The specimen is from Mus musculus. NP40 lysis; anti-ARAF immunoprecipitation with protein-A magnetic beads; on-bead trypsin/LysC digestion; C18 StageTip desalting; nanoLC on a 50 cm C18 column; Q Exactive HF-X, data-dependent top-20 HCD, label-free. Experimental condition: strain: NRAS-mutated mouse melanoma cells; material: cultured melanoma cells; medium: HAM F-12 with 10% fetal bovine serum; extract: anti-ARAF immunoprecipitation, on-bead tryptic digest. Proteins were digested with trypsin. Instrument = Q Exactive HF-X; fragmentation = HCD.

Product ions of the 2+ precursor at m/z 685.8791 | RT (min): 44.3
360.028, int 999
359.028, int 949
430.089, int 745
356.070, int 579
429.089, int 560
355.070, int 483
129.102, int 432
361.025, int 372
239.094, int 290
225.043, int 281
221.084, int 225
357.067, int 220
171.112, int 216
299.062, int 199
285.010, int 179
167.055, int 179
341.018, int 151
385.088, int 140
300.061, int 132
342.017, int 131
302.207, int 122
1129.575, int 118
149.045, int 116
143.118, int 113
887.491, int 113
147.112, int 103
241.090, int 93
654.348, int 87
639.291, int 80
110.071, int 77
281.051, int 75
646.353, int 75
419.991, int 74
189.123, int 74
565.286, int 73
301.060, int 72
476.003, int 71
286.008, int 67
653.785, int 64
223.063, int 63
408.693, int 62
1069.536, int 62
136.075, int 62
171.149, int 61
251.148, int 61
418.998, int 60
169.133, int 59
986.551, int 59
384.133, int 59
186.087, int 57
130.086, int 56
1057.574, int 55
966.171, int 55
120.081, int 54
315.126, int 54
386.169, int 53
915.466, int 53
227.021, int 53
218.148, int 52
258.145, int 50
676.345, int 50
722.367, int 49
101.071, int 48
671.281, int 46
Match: KLPENLTLEDAK
ID confidence: very likely, 90%
Alternatives: none in contention
Molecular formula: C60H103N15O21
Error: -1.2 ppm
Matched intensity: 8%
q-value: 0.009
Residues whose order the peaks leave open: K1-L2, P3-L6, T7-D10
Interpreted peaks: 147.112 y1, 218.148 y2, 676.345 y6, 1129.575 y10, 565.286 y10++, 129.102 y1-H2O, 130.086 y1-NH3